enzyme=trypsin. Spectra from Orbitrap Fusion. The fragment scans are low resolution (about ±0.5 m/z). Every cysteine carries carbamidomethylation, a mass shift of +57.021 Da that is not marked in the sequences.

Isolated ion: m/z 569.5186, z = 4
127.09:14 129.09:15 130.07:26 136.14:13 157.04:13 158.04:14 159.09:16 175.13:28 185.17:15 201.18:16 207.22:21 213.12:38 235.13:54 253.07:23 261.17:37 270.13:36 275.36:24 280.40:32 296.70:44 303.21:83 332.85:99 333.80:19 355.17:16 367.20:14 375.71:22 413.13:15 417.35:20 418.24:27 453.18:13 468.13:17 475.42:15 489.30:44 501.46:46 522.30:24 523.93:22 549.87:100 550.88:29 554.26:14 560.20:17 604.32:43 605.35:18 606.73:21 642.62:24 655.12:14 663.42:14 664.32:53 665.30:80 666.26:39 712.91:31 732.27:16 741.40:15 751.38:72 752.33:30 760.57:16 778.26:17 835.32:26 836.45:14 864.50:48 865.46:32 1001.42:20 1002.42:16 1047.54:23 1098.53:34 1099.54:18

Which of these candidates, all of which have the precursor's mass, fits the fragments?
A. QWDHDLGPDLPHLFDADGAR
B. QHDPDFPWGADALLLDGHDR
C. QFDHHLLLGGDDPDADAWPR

A - QWDHDLGPDLPHLFDADGAR. Totals of matched b and y ions: 17 for A, 6 for B and 8 for C.

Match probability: 99%
Explained peaks:
m/z 159.09: imm W
m/z 175.13: y1
m/z 303.21: y3
m/z 418.24: y4
m/z 475.42: b8 2+ or y13 3+
m/z 489.30: y5
m/z 501.46: y9 2+
m/z 549.87: y10 2+
m/z 604.32: y6
m/z 605.35: y6 13C
m/z 664.32: y12 2+ or b5-H2O
m/z 665.30: b5-NH3
m/z 666.26: b5-NH3 13C
m/z 751.38: y7
m/z 752.33: y7 13C
m/z 864.50: y8
m/z 865.46: y8 13C
m/z 1001.42: y9
m/z 1098.53: y10
m/z 1099.54: y10 13C